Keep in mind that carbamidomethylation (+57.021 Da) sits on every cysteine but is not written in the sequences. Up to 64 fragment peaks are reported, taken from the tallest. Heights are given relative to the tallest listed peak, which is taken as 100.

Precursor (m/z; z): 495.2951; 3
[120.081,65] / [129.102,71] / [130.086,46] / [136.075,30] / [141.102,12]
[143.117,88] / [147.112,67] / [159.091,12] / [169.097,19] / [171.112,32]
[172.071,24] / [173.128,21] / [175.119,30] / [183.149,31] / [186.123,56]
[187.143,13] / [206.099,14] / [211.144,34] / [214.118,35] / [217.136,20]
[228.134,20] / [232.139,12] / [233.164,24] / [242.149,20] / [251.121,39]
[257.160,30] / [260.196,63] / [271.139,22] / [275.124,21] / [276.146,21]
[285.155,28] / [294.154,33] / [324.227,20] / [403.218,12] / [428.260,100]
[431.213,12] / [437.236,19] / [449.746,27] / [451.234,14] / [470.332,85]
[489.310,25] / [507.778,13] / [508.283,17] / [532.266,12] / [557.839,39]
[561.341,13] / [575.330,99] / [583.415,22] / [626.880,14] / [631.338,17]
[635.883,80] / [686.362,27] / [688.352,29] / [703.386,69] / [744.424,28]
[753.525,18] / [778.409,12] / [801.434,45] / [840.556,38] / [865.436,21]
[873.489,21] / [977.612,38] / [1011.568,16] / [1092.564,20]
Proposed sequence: (+43.01)-GLGVHHSGILPILK
Assignment confidence: 99%
Runners-up: n/a
Molecular formula: C68H114N20O17; Monoisotopic mass: 1482.8671 Da; From protein: Superkiller complex protein 2 (SKIC2, Q15477); Location: 631-644; Taxon: Homo sapiens; Precursor neutral mass: 1482.863 Da
Ions assigned: y1-H2O (129.102), y1-NH3 (130.086), y1 (147.112), a2 (186.123), y3^2 (187.143), b2 (214.118), y2 (260.196), b3 (271.139), internal-GVH (294.154), internal-ILP (324.227), internal-GVHH (431.213), b9^2 (451.234), y4 (470.332), y9^2 (489.310), b10^2 (507.778), b10^2+i (508.283), y10^2 (557.839), y5 (583.415), y12-H2O^2 (626.880), y12^2 (635.883), y7 (753.525), y8 (840.556), y9 (977.612)

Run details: The sample under study is from Homo sapiens. Sample conditions: run type: fraction series; strain: HEK293; material: cells; dose: 1 mg peptide; fraction: 06. Enzymatic digestion was performed using trypsin. Fragmentation: HCD.